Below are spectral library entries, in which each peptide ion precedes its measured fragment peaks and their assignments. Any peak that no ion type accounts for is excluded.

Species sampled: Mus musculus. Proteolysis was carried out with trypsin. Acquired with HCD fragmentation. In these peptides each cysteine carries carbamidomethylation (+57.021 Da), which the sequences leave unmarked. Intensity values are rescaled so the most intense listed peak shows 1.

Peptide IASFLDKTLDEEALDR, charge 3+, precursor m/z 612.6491
157.134 : 0.96 <a2> | 175.119 : 0.92 <y1> | 185.129 : 0.78 <b2> | 254.150 : 0.18 <b3-18> | 403.230 : 0.25 <y3> | 474.266 : 0.47 <y4> | 595.306 : 0.39 <y10(2+)> | 603.311 : 0.50 <y5> | 652.818 : 0.34 <y11(2+)> | 709.361 : 0.41 <y12(2+)> |
732.351 : 0.63 <y6> | 782.897 : 0.24 <y13(2+)> | 817.402 : 0.19 <y14-18(2+)> | 826.413 : 0.74 <y14(2+)> | 847.381 : 0.70 <y7> | 853.420 : 0.18 <y15-17(2+)> | 861.931 : 0.50 <y15(2+)> | 960.464 : 0.63 <y8> | 1061.511 : 1.00 <y9> | 1189.602 : 0.25 <y10> |
1304.644 : 0.41 <y11>
Match probability: 0.99

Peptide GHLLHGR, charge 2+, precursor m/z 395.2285
86.097 : 0.66 <imm L/I> | 110.072 : 0.79 <imm H> | 167.093 : 0.41 <a2> | 175.119 : 0.65 <y1> | 195.088 : 1.00 <b2> | 232.141 : 0.12 <y2> | 308.171 : 0.26 <b3> | 369.199 : 0.26 <y3> | 482.280 : 0.23 <y4> | 595.368 : 0.22 <y5>
Match probability: 0.99

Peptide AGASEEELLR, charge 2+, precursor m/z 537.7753
84.045 : 0.15 <imm E-18> | 86.097 : 1.00 <imm L/I> | 101.071 : 0.20 <a2> | 102.055 : 0.15 <imm E> | 129.066 : 0.28 <b2> | 158.093 : 0.08 <y1-17> | 175.119 : 0.60 <y1> | 200.102 : 0.13 <b3> | 271.177 : 0.08 <y2-17> | 288.203 : 0.13 <y2> |
530.330 : 0.13 <y4> | 659.372 : 0.25 <y5> | 788.409 : 0.13 <y6> | 875.443 : 0.21 <y7>
Match probability: 0.99